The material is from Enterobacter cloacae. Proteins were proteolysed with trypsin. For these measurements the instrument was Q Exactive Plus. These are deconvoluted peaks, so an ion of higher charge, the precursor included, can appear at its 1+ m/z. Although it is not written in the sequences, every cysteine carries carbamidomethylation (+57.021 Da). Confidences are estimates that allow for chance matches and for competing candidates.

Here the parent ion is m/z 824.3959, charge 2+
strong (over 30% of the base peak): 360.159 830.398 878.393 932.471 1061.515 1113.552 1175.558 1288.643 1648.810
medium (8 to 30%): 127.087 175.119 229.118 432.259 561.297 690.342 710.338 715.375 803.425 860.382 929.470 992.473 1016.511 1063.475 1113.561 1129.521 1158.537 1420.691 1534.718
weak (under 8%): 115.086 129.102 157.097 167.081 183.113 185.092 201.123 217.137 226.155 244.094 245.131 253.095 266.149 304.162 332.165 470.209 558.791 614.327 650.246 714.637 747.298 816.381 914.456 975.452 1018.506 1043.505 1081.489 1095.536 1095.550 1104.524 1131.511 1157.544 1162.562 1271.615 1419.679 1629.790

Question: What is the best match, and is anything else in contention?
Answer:
* LDMLNEELEEKER, probability 99%

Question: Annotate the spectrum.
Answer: 175.119 is y(1) | 201.123 is a(2) | 217.137 is internal-ML-CO | 229.118 is b(2) | 244.094 is internal-NE | 245.131 is internal-ML | 304.162 is y(2) | 332.165 is a(3) | 360.159 is b(3) | 432.259 is y(3) | 561.297 is y(4) | 690.342 is y(5) | 710.338 is y(11)^2+ | 803.425 is y(6) | 914.456 is y(7)-H2O | 932.471 is y(7) | 1043.505 is y(8)-H2O | 1061.515 is y(8) | 1157.544 is y(9)-H2O | 1158.537 is y(9)-NH3 | 1175.558 is y(9) | 1271.615 is y(10)-NH3 | 1288.643 is y(10) | 1419.679 is y(11) | 1534.718 is y(12)

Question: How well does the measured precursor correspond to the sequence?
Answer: Theoretical m/z = 824.3984, thus error = -3.0 ppm.